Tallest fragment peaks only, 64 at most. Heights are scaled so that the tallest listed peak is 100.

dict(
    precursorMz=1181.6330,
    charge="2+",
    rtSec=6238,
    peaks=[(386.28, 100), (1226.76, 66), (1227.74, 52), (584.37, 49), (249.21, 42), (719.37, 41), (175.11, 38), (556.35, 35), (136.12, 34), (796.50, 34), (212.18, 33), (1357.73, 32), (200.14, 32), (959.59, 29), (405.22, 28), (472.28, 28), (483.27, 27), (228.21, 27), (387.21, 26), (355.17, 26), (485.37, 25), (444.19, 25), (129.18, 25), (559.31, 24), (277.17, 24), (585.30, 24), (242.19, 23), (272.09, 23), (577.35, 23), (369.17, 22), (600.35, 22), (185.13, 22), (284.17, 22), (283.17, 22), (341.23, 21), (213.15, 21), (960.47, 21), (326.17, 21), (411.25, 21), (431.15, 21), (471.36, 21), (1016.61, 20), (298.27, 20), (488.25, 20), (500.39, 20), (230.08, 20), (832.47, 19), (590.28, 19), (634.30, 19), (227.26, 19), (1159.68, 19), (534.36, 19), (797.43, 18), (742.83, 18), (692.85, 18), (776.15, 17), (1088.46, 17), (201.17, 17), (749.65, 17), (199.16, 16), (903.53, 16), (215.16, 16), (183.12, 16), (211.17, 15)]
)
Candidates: {"YIQTAQAAGTMPILALYGIPNR": "99%"}
Modifications: none
Elemental formula: C107H172N28O30S
Monoisotopic mass: 2361.2515 Da
Precursor mass error: -0.0 ppm
Precursor neutral mass: 2361.251 Da
Order not fixed by the main ion series: Y1-I2, T4-A5, Q6-T10, P12-I13, G18-I19, P20-N21
Fragment matches: 175.11 is y1+ | 249.21 is a2+ | 277.17 is b2+ | 369.17 is y3-NH3+ | 386.28 is y3+ | 405.22 is b3+ | 488.25 is b4-H2O+ | 556.35 is y5+ | 559.31 is b5-H2O+ | 577.35 is b5+ | 719.37 is y6+ | 832.47 is y7+ | 903.53 is y8+ | 1016.61 is y9+ | 1226.76 is y11+ | 1227.74 is y11+ M+1 | 1357.73 is y12+

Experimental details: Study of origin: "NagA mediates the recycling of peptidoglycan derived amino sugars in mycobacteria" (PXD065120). Organism: Mycolicibacterium smegmatis. The sample: material: whole cells; medium: Middlebrook 7H9; time: mid-exponential phase (OD600 0.8); genotype: wild type. Proteolysis was carried out with trypsin. Instrument for these spectra: Orbitrap Fusion. Expect fragment mass errors of up to 0.5 m/z.